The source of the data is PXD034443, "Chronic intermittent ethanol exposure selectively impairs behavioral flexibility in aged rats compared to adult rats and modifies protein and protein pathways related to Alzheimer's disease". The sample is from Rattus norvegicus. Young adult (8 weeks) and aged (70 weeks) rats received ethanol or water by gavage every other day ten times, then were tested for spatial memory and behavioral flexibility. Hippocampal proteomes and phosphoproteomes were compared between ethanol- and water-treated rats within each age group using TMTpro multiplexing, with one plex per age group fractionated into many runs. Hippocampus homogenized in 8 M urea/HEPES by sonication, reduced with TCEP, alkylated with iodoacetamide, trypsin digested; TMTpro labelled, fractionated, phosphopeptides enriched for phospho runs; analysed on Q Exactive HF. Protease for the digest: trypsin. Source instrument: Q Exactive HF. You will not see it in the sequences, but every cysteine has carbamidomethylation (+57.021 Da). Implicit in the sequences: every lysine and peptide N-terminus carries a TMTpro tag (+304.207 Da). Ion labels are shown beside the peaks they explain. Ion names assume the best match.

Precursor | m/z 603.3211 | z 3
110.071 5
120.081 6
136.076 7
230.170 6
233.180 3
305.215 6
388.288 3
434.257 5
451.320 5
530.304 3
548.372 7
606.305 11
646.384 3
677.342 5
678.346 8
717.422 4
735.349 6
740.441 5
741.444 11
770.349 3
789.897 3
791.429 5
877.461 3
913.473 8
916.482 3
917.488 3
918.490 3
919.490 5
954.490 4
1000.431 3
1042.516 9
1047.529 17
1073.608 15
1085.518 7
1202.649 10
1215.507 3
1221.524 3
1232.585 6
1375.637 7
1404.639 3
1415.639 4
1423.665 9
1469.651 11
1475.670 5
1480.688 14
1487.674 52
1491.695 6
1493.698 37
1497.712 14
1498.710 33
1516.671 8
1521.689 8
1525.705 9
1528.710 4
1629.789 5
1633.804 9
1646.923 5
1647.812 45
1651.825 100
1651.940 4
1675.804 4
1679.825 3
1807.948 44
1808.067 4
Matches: unknown
Precursor neutral mass: 1806.941 Da